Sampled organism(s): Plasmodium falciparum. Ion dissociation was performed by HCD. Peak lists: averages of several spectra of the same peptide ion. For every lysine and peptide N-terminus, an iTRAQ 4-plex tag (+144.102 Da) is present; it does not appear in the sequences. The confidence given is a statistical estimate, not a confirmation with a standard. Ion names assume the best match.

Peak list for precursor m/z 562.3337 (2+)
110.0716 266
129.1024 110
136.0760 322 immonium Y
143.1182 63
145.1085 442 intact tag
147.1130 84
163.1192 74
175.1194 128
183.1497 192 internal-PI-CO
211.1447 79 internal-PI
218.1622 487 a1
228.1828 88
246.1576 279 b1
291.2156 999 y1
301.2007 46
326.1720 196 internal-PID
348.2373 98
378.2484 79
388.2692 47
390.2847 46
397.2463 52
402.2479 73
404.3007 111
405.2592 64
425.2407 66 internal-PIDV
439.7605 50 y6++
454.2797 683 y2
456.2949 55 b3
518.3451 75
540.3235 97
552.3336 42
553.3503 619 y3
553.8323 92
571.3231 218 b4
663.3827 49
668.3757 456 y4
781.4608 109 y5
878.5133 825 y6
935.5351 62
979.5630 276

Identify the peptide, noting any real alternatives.
TPIDVYK
How sure: 0.99

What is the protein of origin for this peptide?
Bifunctional glucose-6-phosphate 1-dehydrogenase/6-phosphogluconolactonase (GluPho, Q8IKU0), residues 63 to 69.

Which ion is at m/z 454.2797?
m/z 454.2797 is assigned as y2, that is, the last 2 residues (YK), charge 1+.

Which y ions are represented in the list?
y1, y2, y3, y4, y5 and y6.

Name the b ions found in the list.
b1, b3 and b4.